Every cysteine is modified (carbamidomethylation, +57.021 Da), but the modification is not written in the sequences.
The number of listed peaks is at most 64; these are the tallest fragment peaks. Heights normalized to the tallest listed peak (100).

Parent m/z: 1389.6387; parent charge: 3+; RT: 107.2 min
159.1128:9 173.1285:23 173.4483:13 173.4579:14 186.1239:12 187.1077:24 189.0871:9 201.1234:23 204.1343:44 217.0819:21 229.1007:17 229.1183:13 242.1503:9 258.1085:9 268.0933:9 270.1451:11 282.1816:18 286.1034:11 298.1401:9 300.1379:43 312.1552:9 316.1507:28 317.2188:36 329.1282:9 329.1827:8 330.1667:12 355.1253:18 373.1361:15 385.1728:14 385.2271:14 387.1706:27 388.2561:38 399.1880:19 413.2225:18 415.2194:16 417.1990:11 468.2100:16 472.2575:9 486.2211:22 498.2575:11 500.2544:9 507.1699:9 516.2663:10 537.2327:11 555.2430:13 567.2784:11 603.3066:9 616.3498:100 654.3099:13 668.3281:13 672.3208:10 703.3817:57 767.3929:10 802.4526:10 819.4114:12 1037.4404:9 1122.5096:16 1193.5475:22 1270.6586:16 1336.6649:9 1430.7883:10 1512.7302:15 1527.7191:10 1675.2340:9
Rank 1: VSIDTSSLQYENDDIMRPQFGEDYGIACCVSPMAIGK
Confidence: fairly high, 90%
Not ruled out: none in contention
PTMs: only the fixed ones
Formula: C177H276N46O62S4
Cleavages seen: 11 of 36
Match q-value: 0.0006
Protein match: Formate acetyltransferase (pflB, D5RDZ7)
Residues: 378-414
Species: Fusobacterium nucleatum
Residues whose order the peaks leave open: V1-S2, I3-D4, S6-I26, P32-M33, G36-K37
Peak labels: 616.3498: y6, 703.3817: y7, 204.1343: y2, 300.1379: internal-PMA, 388.2561: y4, 317.2188: y3, 316.1507: internal-SID, 387.1706: internal-SPMA, 187.1077: b2, 1193.5475: y11, 413.2225: internal-PMAI, 282.1816: b3-H2O, 1122.5096: y10, 415.2194: b4, 330.1667: internal-IDT, 186.1239: y2-H2O, 417.1990: internal-SIDT, 498.2575: b5-H2O, 802.4526: y8, 672.3208: b7-H2O, 516.2663: b5, 242.1503: internal-GIA, 159.1128: y3++, 298.1401: internal-SID-H2O, 312.1552: internal-IDT-H2O, 507.1699: internal-CCVS, 329.1827: internal-SLQ

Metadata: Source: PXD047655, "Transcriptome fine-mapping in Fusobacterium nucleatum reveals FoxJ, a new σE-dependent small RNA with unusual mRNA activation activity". In terms of species, the sample is from Fusobacterium nucleatum subsp. nucleatum ATCC 23726. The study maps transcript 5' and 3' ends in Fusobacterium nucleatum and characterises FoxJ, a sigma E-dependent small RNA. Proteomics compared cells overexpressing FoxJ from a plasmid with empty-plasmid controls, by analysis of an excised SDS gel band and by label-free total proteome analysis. Gel band excision with in-gel trypsin digestion, or reduction/alkylation, acetone precipitation, Lys-C/trypsin digestion of total protein; nanoLC-MS/MS on Orbitrap Fusion ETD with EASY-nLC 1000; MaxQuant label-free quantification. Sample conditions: strain: ATCC 23726; material: cells; genome: NZ_CP028109.1. Digestion was done with trypsin. Fragmentation by HCD; spectra measured on Orbitrap Fusion.